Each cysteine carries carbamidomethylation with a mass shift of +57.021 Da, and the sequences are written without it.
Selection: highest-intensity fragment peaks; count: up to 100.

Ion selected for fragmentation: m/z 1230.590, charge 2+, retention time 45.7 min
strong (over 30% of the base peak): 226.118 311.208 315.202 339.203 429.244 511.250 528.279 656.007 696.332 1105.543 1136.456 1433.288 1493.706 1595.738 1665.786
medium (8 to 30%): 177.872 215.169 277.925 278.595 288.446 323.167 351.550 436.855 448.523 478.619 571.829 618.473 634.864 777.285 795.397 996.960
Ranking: {"[Delta:H(2)C(2)]-AAGLGDQGVATSSDVFSQQWNPAK": "40%"}
Measured neutral mass: 2459.165 Da
Interpreted peaks:
226.118: b3
311.208: a4
315.202: y3
339.203: b4
429.244: y4
511.250: b6
696.332: b8
795.397: b9
1105.543: y9
1493.706: y13
1665.786: y15

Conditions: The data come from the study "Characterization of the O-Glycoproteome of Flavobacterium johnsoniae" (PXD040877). The sample analysed here came from Flavobacterium johnsoniae UW101. Experimental condition: strain: UW101; extract: SDS-PAGE gel bands, trypsin digest. Digestion protease: trypsin. Spectra were acquired on Orbitrap Fusion Lumos.